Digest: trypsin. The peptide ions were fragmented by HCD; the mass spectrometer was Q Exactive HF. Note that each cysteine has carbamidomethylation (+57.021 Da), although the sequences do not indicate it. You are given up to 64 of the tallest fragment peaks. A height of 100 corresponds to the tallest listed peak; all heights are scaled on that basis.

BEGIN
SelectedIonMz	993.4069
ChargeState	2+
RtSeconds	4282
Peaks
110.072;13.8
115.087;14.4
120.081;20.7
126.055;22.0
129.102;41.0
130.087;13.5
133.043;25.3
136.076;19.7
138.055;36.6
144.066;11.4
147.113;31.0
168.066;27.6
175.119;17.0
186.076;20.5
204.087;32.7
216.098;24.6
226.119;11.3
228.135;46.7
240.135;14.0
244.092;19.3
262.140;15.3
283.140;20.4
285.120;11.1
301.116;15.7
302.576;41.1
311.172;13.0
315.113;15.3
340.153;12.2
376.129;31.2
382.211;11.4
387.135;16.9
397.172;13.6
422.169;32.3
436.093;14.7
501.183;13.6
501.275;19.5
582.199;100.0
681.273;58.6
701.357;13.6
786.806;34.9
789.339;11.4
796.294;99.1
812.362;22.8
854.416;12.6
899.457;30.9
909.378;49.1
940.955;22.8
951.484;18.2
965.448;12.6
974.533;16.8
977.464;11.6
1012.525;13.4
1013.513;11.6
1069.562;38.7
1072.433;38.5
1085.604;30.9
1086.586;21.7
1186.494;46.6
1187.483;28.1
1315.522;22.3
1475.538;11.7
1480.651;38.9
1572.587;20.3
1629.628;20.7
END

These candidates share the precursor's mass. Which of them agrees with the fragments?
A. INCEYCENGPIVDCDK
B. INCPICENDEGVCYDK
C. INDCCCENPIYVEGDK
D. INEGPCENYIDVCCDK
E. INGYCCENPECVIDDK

Best fit: D
b and y ion matches: 4 for A, 3 for B, 3 for C, 15 for D and 3 for E.

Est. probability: 0.99
Annotation: 582.199 -> y4, 796.294 -> y6, 681.273 -> y5, 909.378 -> y7, 228.135 -> b2, 1186.494 -> y9, 129.102 -> y1-18, 1072.433 -> y8, 786.806 -> y12^2+, 422.169 -> y3, 147.113 -> y1, 133.043 -> imm(C(cam)), 216.098 -> internal-NE-28, 1315.522 -> y10, 1629.628 -> y13, 1572.587 -> y12, 136.076 -> imm(Y), 244.092 -> internal-NE, 387.135 -> internal-PCE, 301.116 -> internal-NEG, 315.113 -> internal-GPC, 262.140 -> y2, 436.093 -> internal-CCD, 397.172 -> b4-17, 130.087 -> y1-17, 340.153 -> b3-17, 1475.538 -> y11